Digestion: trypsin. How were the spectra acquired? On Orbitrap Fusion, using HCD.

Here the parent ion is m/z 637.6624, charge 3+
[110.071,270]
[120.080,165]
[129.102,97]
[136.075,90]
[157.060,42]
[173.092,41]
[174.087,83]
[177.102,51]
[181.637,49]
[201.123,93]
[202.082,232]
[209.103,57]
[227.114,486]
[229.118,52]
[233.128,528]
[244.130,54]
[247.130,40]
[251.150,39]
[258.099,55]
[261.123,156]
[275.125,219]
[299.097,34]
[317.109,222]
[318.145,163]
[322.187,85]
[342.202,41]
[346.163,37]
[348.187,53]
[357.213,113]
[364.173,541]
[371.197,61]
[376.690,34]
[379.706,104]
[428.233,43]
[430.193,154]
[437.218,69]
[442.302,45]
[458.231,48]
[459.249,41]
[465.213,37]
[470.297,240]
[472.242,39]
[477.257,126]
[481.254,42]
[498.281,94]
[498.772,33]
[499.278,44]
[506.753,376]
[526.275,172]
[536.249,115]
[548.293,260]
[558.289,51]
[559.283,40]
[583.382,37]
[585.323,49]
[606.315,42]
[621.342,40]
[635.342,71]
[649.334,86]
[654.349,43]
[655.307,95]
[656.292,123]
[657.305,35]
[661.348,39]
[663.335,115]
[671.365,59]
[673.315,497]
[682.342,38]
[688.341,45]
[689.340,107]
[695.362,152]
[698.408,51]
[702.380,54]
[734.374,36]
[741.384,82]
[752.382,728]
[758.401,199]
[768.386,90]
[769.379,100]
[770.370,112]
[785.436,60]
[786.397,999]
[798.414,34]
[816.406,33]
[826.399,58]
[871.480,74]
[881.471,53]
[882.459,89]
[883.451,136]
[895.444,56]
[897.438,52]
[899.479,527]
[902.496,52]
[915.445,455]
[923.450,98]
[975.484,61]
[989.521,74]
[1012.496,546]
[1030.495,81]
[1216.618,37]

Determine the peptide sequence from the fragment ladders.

The precursor appears at m/z 637.6624 with charge 3+; its neutral mass is 1909.965 Da.

Reading the y ions from the C-terminus, with water plus a proton (19.018) as the start:
y2 227.114: +208.096 = a gap that may be A + H (this step gives no order)
y3 364.173: +137.059 = H
y4 477.257: +113.084 = L/I
y5 548.293: +71.036 = A
y6 695.362: +147.069 = F
y7 752.382: +57.020 = G
y8 915.445: +163.063 = Y
y9 1012.496: +97.051 = P
Gap from the last y ion to MH+: 898.48 = unidentified residues

The b series goes from the N-terminus, and its starting value is a proton (1.007):
b2 202.082: +201.075 = a gap that may be N + S (this step gives no order)
b3 317.109: +115.027 = D
b4 430.193: +113.084 = L/I
b5 558.289: +128.096 = K
b6 673.315: +115.026 = D
b7 786.397: +113.082 = L/I
b8 899.479: +113.082 = L/I
b? 1216.618: +317.139 = a gap that may be M + W (this step gives no order)

Together the steps give [201.075 Da]DLKDLLPYGFALH[208.096 Da], with each open stretch written as its mass. I and L are not distinguished.

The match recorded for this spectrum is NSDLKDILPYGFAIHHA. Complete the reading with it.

NS weighs 201.075, for the gap of 201.075.
HA weighs 208.096, for the gap of 208.096.
The peptide's calculated mass is 1909.969 Da.

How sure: 99%
Matched peaks:
  110.07 imm. H
  120.08 imm. F
  136.08 imm. Y
  174.09 a(2)
  201.12 int DL-CO
  202.08 b(2)
  209.10 y(2)-H2O
  227.11 y(2)
  229.12 int DL
  233.13 int PY-CO
  244.13 int KD
  247.13 int HH-CO
  251.15 int IH
  261.12 int PY
  275.13 int HH
  299.10 b(3)-H2O
  317.11 b(3)
  318.15 int PYG
  322.19 int AIH
  342.20 int DIL
  346.16 y(3)-H2O
  348.19 y(6)²⁺
  357.21 int DLK
  364.17 y(3)
  430.19 b(4)
  458.23 y(8)²⁺
  459.25 y(4)-H2O
  465.21 int PYGF
  470.30 int LKDI
  472.24 int DLKD
  477.26 y(4)
  498.77 b(9)²⁺
  506.75 y(9)²⁺
  536.25 int PYGFA
  548.29 y(5)
  558.29 b(5)
  649.33 int PYGFAI
  655.31 b(6)-H2O
  656.29 b(6)-NH3
  673.32 b(6)
  682.34 b(12)²⁺
  695.36 y(6)
  752.38 y(7)
  758.40 a(7)
  768.39 b(7)-H2O
  769.38 b(7)-NH3
  786.40 b(7)
  881.47 b(8)-H2O
  882.46 b(8)-NH3
  899.48 b(8)
  915.45 y(8)
  1012.50 y(9)
  1216.62 b(11)